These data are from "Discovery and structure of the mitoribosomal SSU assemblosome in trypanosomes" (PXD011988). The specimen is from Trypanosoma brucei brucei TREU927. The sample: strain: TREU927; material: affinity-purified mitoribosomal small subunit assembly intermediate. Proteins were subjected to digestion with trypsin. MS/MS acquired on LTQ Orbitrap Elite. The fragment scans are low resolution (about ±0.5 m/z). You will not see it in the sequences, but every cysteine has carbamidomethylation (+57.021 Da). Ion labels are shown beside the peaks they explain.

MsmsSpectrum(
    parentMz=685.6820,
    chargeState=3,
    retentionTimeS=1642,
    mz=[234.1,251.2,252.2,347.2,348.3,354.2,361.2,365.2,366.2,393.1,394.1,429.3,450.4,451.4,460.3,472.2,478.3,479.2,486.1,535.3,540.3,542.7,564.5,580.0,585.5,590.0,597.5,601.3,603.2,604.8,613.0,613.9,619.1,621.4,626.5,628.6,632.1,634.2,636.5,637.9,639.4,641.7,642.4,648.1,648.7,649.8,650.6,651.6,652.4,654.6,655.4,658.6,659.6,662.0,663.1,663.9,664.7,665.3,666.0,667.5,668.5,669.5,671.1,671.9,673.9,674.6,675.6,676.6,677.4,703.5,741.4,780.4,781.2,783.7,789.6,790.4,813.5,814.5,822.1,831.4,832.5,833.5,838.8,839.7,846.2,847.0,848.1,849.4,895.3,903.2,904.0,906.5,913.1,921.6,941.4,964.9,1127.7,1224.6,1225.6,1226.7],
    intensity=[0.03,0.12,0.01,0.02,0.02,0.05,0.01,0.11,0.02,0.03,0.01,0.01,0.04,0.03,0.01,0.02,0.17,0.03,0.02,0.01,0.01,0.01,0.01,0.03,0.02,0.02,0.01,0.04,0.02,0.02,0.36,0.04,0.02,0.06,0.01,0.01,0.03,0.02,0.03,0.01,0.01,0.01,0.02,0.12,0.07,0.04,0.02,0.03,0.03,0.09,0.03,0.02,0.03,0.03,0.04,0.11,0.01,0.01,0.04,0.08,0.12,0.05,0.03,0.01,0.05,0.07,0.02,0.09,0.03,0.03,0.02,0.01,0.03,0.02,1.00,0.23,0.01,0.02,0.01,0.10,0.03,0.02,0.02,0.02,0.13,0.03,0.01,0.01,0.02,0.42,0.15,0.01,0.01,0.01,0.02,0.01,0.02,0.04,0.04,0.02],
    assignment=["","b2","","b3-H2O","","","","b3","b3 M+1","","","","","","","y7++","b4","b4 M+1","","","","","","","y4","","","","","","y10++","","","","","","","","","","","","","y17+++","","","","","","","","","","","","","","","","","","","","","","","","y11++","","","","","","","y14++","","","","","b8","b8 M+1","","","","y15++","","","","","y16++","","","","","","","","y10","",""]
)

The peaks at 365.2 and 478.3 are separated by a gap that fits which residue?
Delta = 113.1; match: leucine or isoleucine (L/I) (residue mass 113.1).

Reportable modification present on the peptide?
No.

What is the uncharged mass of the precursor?
The m/z less the proton mass (1.00728), all multiplied by 3, is 2054.024 Da.

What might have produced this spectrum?
IHNIPGAQPPSCVVSHWR [0.99]

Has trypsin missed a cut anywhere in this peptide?
It has none.

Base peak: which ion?
mz=789.6; ion=y14++; description=the last 14 residues (PGAQPPSCVVSHWR), charge 2+

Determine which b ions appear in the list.
b2, b3, b4 and b8.